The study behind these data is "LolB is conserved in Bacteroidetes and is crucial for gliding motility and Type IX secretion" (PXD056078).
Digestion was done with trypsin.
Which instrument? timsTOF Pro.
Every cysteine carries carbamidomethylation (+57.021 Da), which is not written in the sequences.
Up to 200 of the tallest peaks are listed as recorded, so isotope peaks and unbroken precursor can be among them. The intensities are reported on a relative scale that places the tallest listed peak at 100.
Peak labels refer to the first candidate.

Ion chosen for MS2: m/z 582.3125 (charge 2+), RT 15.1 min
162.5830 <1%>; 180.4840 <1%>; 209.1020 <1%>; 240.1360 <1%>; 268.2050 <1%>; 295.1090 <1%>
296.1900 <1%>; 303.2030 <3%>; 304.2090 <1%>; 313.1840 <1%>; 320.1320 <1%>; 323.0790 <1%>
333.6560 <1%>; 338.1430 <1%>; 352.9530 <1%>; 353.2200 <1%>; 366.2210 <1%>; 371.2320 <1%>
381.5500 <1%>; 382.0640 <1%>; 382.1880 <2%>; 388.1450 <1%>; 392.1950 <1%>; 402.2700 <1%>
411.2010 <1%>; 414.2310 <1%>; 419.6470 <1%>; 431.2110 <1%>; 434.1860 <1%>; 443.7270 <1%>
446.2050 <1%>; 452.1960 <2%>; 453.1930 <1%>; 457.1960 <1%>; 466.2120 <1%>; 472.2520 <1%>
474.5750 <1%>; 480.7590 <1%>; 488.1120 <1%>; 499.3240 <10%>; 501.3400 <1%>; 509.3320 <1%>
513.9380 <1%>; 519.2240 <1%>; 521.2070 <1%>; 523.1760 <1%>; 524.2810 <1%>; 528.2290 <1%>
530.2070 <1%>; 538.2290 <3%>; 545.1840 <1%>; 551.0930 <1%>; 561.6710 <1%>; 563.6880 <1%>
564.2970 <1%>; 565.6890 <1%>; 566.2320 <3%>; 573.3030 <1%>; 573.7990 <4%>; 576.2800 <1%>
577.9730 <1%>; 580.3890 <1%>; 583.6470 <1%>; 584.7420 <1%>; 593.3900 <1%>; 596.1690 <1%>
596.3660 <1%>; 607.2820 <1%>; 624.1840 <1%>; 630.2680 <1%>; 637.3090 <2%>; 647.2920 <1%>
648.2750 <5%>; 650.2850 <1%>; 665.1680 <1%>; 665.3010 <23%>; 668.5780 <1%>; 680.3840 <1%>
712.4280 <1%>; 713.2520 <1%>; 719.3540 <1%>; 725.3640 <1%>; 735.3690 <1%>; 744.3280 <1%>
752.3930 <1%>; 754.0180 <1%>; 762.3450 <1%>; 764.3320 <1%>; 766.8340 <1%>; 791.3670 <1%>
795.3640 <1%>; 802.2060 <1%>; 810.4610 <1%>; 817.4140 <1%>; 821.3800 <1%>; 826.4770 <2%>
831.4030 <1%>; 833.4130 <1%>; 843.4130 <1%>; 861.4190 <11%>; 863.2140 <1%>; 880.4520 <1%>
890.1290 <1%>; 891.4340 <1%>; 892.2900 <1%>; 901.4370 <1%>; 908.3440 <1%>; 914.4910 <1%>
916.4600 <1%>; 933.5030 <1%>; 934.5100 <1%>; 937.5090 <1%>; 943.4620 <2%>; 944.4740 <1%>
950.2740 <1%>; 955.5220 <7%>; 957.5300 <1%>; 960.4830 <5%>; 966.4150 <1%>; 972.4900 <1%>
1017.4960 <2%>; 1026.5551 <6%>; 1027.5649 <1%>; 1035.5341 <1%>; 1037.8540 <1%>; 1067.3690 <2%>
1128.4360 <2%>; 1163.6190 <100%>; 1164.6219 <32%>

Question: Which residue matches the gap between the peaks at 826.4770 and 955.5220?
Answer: Observed 129.0450, residue mass 129.0426, matched to glutamate (E).

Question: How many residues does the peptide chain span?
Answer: 11 residues in total.

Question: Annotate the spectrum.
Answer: 1163.6190 precursor, 1164.6219 precursor iso1, 665.3010 b6, 861.4190 b8, 499.3240 y5, 955.5220 y9, 1026.5551 y10, 960.4830 b9, 648.2750 b6-NH3, 573.7990 precursor-NH3^2, 303.2030 y3, 566.2320 b5, 452.1960 b4, 826.4770 y8, 943.4620 b9-NH3, 1017.4960 b10, 762.3450 b7, 402.2700 y4, 338.1430 b3, 573.3030 precursor-H2O^2, 209.1020 b2, 1027.5649 y10 iso1, 431.2110 b8^2, 320.1320 b3-H2O, 647.2920 b6-H2O, 937.5090 y9-H2O, 744.3280 b7-H2O, 843.4130 b8-H2O, 304.2090 y3 iso1, 712.4280 y7, 353.2200 internal PVVG

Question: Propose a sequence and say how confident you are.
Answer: HAENNVPVVGK
Match confidence: 99%

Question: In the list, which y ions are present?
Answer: y3, y4, y5, y7, y8, y9 and y10.